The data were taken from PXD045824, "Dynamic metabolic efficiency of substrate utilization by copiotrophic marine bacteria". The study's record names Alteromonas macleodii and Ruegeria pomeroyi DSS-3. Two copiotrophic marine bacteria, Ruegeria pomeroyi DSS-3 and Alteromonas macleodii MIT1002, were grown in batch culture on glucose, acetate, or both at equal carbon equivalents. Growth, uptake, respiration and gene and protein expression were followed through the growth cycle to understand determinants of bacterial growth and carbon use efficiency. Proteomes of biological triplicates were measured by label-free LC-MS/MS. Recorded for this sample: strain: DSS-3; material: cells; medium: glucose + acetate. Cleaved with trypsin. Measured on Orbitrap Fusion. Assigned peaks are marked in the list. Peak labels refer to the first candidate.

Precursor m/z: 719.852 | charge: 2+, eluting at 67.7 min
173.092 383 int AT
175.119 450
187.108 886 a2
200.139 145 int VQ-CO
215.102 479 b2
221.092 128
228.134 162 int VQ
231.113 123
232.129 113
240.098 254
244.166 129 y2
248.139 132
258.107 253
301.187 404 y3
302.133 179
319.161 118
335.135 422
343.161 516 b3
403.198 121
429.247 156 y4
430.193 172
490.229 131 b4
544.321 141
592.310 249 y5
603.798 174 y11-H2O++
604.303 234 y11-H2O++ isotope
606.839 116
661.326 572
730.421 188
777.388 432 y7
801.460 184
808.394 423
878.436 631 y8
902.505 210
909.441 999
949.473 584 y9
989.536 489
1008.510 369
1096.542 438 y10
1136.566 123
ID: DVQFATGQYQGPK [confident]
Elemental formula: C64H95N17O21
Calculated monoisotopic mass: 1437.6888 Da
Organism: Ruegeria pomeroyi
Order taken from the database: D1-V2, G7-Q8, P12-K13